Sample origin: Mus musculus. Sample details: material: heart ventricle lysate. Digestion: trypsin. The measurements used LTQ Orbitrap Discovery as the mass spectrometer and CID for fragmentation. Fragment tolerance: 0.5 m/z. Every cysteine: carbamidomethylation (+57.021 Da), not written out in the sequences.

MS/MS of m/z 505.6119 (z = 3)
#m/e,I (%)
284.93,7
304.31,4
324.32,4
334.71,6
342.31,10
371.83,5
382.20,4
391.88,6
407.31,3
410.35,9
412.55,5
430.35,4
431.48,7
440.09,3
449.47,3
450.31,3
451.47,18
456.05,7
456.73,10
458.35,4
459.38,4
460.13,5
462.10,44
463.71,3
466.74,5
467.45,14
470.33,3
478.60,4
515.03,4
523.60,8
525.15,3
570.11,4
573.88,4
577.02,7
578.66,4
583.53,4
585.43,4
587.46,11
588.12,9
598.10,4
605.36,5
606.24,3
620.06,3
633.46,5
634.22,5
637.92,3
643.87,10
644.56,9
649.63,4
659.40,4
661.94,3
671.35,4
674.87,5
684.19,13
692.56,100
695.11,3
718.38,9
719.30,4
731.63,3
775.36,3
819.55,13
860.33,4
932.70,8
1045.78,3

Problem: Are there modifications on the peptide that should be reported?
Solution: The answer is no.

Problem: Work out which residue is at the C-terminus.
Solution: Arginine, i.e. R.

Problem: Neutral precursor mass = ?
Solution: Neutral mass = 3 × (m/z − 1.00728) = 1513.814 Da.

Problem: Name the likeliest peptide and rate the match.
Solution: MPLKLLTNHYER
How sure: confident

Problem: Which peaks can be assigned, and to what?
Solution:
304.31 → y2
324.32 → b3-H2O
342.31 → b3
410.35 → y6²⁺
456.73 → b8²⁺
462.10 → y11³⁺
467.45 → y3
470.33 → b4
523.60 → y8²⁺
583.53 → b5
587.46 → y9²⁺ or y4-NH3
643.87 → y10²⁺
692.56 → y11²⁺
718.38 → y5
719.30 → y5 M+1
819.55 → y6
932.70 → y7
1045.78 → y8

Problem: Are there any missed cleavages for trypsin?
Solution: Yes: after K4 (1 in all).